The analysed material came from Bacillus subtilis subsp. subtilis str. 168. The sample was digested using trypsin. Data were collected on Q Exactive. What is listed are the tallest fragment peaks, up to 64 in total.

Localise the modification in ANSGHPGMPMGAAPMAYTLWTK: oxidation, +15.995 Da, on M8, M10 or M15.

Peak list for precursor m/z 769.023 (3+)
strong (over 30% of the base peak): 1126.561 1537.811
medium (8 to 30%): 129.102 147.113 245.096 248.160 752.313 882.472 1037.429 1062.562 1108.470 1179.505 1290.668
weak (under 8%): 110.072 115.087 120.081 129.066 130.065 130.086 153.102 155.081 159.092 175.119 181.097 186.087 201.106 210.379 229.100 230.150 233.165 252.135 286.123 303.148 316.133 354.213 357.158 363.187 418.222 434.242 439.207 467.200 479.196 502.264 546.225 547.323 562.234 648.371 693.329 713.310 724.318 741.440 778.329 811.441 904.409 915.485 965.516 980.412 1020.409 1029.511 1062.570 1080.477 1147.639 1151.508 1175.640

ANSGHPGMPMGAAPM(+15.99)AYTLWTK, with M15 as the site. The site that agrees with b12 at 1108.470, y9 at 1126.561 and b13 at 1179.505 is M15 and not M10. Looking at b8 at 752.313, y9 at 1126.561 and b13 at 1179.505, the match is with M15, not with M8.

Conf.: confident
Assignments:
* 1126.561 = y9
* 248.160 = y2
* 1062.562 = y9-64
* 1179.505 = b13
* 752.313 = b8
* 1108.470 = b12
* 245.096 = PM(+15.99) internal
* 147.113 = y1
* 1037.429 = b11
* 882.472 = y7
* 129.102 = y1-18
* 467.200 = b5
* 434.242 = y3
* 316.133 = APM(+15.99) internal
* 130.086 = y1-17
* 1151.508 = a13
* 159.092 = W immonium
* 1029.511 = y8
* 286.123 = PGM internal
* 1080.477 = a12
* 230.150 = y2-18
* 479.196 = PM(+15.99)AY internal
* 811.441 = y6
* 648.371 = y5
* 547.323 = y4
* 201.106 = MP-28 internal
* 229.100 = MP internal
* 439.207 = a5
* 155.081 = PG internal
* 1020.409 = b11-17
* 357.158 = PMGA internal
* 980.412 = b10
* 110.072 = H immonium
* 965.516 = y8-64
* 693.329 = PM(+15.99)AYTL internal
* 724.318 = a8
* 129.066 = GA internal
* 546.225 = b12-17^2+
* 502.264 = TLWT internal
* 186.087 = b2